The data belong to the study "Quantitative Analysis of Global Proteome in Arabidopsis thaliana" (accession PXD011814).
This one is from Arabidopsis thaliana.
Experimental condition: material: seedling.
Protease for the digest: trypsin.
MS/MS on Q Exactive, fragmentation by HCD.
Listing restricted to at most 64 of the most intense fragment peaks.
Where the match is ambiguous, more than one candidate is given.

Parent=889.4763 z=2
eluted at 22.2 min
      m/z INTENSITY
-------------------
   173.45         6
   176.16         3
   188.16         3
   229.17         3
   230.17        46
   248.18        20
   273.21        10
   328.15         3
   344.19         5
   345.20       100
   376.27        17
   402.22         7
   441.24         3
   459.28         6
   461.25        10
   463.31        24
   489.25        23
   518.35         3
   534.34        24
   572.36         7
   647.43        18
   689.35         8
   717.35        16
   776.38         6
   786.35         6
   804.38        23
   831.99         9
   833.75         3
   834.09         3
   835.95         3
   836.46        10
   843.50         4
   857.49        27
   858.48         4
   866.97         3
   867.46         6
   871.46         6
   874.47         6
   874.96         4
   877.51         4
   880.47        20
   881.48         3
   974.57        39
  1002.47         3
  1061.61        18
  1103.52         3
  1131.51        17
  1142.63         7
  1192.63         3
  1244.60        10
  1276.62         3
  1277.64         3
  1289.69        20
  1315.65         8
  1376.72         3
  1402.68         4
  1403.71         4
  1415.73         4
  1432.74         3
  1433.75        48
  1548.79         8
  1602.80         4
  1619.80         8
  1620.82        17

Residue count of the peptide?
Residue count: 13.

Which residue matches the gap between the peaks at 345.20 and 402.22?
A difference of 57.02 is observed; it matches glycine (G), residue mass 57.02.

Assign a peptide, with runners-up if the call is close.
(tmt)-N(deam)GSPMSPTEIASK(tmt)
Posterior probability: 0.99

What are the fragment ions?
ion	m/z
cleaved tag	230.17
internal PTE	328.15
b1	345.20
y1	376.27
b2	402.22
internal PTEI	441.24
a3	461.25
y2	463.31
b3	489.25
y3	534.34
y4	647.43
a5	689.35
b5	717.35
a6	776.38
b6	804.38
y6	877.51
parent-H2O++	880.47
y7	974.57
b8	1002.47
y8	1061.61
a9	1103.52
b9	1131.51
b10	1244.60
y10	1289.69
b11	1315.65
y11	1376.72
b12	1402.68
y12-H2O	1415.73
y12	1433.75

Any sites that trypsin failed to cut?
None were missed.